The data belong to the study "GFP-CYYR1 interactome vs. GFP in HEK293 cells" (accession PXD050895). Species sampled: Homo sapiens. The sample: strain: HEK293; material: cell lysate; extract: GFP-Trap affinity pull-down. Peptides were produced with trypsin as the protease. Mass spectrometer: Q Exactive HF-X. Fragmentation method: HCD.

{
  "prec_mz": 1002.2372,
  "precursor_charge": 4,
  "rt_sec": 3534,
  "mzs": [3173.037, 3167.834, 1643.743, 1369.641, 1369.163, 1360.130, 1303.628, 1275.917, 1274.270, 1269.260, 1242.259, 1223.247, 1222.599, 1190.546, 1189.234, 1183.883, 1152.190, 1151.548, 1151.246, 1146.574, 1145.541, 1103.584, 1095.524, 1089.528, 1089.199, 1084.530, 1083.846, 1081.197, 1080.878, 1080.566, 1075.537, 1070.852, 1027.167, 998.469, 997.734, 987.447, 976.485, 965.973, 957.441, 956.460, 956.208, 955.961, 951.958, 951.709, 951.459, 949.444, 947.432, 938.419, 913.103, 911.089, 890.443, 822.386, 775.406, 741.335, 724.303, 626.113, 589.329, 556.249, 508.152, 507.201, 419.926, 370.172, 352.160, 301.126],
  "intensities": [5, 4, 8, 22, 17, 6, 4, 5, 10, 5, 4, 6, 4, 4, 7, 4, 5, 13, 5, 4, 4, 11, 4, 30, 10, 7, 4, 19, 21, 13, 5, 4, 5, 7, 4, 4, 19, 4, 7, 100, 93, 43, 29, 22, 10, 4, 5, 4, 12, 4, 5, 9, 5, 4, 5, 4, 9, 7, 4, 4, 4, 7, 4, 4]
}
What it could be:
1. ANPGTNWGETLKPGPQQNWASKPQDNNVSNWGGAASVK: highly likely, 90%
Modified residues: none | Calculated monoisotopic mass: 4004.9154 Da | Matched intensity: 58% | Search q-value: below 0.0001 | From protein: Trinucleotide repeat-containing gene 6C protein (TNRC6C, Q9HCJ0) | Organism: Homo sapiens
Fragment assignments:
| m/z | ion |
|---|---|
| 301.126 | int(WGG) |
| 370.172 | int(NPGT) |
| 556.249 | int(PGTNW) |
| 589.329 | y7 |
| 724.303 | b7-NH3 |
| 741.335 | b7 |
| 775.406 | y8 |
| 822.386 | y16++ |
| 913.103 | y26+++ |
| 955.961 | y36++++ |
| 956.208 | y36++++ isotope |
| 956.460 | y19-H2O++ |
| 976.485 | y10 |
| 997.734 | p-H2O++++ |
| 1027.167 | y29+++ |
| 1075.537 | y11 |
| 1089.199 | y31+++ |
| 1089.528 | y31+++ isotope |
| 1151.246 | y32+++ |
| 1189.234 | y33+++ |
| 1274.270 | y36+++ |
| 1303.628 | y13 |
| 1360.130 | y26-H2O++ |
| 1369.163 | y26++ |